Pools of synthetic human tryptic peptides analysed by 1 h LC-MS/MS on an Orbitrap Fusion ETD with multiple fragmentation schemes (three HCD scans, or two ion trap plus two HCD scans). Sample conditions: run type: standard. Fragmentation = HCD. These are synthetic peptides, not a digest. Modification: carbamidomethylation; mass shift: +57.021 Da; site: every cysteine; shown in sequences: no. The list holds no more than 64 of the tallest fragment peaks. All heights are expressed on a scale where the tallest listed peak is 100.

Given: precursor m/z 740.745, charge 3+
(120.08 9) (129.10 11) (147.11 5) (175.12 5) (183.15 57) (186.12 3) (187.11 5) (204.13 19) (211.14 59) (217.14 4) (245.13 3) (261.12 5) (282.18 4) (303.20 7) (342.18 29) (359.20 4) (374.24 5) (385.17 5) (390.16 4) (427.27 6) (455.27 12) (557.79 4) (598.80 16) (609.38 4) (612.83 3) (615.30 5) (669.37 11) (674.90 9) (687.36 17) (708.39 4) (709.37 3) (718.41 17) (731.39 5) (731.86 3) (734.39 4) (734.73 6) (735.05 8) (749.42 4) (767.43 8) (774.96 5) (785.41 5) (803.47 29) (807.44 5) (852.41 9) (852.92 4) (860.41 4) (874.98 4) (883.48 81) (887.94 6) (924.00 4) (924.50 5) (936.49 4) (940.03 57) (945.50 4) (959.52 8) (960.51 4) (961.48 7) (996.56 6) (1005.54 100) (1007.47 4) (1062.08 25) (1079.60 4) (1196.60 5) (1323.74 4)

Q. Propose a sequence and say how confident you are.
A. {"PLMLCGLSPRVLPVPSEAVGK": "99%"}

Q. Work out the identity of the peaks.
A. y19^2 1005.54, y9 883.48, b2 211.14, a2 183.15, y18^2 940.03, y16^2 803.47, b3 342.18, y20^2 1062.08, y2 204.13, y7 687.36, y14^2 718.41, b4 455.27, b12^2 669.37, y1-H2O 129.10, y13^2 674.90, b14^2 767.43, b18^2 959.52, y3 303.20, a4 427.27, prec-H2O^3 734.73, y10 996.56, b17^2+i 924.50, y4 374.24, b15-NH3^2 807.44, y1 147.11, internal PSEA 385.17, b5 615.30, b7 785.41, y15^2 774.96, y2-NH3 187.11, internal LM-CO 217.14, y20^3 708.39, b17^2 924.00, y17-NH3^2 874.98, internal LM 245.13, y2-H2O 186.12, b11^2 612.83